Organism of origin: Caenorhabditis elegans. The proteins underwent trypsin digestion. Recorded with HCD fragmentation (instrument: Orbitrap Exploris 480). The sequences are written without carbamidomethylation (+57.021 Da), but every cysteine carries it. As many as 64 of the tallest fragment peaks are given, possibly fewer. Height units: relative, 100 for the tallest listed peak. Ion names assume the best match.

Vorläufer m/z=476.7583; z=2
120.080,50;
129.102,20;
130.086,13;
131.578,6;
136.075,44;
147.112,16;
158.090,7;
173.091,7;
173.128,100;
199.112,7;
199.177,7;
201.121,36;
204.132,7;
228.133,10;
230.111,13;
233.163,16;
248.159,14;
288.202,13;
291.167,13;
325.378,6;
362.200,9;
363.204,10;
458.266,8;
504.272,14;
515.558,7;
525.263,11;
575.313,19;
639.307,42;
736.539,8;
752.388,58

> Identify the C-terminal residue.
It is lysine (K).

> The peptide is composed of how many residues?
A total of 9 residues.

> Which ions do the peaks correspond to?
147.11 y1 +K | 204.13 y2 +G | 291.17 y3 +S | 362.20 y4 +A | 525.26 y5 +Y | 639.31 y6 +N | 752.39 y7 +L | 201.12 b2 +SL | 129.10 y1-H2O | 130.09 y1-NH3 | 173.09 y4-NH3++ | 173.13 a2 | 228.13 internal-LN | 136.08 imm(Y)

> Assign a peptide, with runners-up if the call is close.
1) SLLNYASGK	0.99

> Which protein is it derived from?
Histone deacetylase 4 (hda-4, O17323), residues 763 to 771.

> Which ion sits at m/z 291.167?
The peak at m/z 291.167 is the ion y3, which here means the last 3 residues (SGK), charge 1+.

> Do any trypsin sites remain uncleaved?
Missed sites: 0.